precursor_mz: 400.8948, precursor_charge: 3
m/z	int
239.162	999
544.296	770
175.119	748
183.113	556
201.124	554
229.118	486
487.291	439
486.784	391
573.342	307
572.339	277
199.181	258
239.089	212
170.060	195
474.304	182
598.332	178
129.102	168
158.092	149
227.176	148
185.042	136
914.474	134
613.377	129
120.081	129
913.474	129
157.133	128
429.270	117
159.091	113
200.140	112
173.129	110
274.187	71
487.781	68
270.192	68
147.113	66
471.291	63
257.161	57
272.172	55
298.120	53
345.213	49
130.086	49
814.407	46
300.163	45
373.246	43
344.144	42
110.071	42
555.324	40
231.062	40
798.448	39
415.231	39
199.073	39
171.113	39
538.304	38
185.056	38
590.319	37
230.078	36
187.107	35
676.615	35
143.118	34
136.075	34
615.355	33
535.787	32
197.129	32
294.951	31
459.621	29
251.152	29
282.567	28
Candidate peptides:
1. LDDNIRTVVR 99%
Modified residues: none
Formula: C50H89N17O17
Calculated monoisotopic mass: 1199.6622 Da
Mass error: +0.3 ppm
Intensity explained: 38%
From protein: Vacuolar protein sorting-associated protein 53 homolog (VPS53, Q5VIR6)
Position in protein: 75-84
Precursor neutral mass: 1199.663 Da
Identified fragments: y(1) (175.12), y(2) (274.19), y(4) (474.30), y(7)++ (429.27), y(8)++ (486.78), y(9)++ (544.30), b(2) (229.12), b(3) (344.14), y(1)-NH3 (158.09), y(2)-NH3 (257.16), y(5)-NH3 (613.38), y(9)-NH3++ (535.79), a(2) (201.12)

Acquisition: This one is from Homo sapiens. Protease used: trypsin. Fragmentation was done with HCD.